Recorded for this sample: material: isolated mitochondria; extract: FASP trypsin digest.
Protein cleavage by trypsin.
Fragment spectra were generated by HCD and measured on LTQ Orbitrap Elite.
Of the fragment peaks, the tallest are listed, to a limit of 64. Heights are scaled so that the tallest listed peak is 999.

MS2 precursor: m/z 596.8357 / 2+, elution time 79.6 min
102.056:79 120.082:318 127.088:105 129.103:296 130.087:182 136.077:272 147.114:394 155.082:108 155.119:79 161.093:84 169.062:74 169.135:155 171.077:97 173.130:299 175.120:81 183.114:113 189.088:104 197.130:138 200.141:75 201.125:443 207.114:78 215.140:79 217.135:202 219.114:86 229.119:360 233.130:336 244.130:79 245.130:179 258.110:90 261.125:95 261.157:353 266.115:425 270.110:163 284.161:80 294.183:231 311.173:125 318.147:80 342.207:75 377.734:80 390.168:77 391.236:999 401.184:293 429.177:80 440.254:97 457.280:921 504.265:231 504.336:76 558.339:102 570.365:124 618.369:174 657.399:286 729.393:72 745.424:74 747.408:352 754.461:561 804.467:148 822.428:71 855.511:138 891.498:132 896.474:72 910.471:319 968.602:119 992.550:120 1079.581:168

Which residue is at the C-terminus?
Residue: lysine (K).

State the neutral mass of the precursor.
From (m/z − 1.00728) × 2 we get 1191.657 Da.

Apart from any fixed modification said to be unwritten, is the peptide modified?
No, there is none to report.

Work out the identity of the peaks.
147.114 → y1
261.157 → y2
457.280 → y4
570.365 → y5
657.399 → y6
804.467 → y7
891.498 → y8
992.550 → y9
1079.581 → y10
201.125 → b2
129.103 → y1-H2O
130.087 → y1-NH3
244.130 → y2-NH3
440.254 → y4-NH3
183.114 → b2-H2O
284.161 → b3-H2O
173.130 → a2
311.173 → internal PVN
120.082 → immonium F

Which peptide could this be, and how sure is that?
ISTSFSLPVNK
Chance of being right: 99%
Could also be: none in contention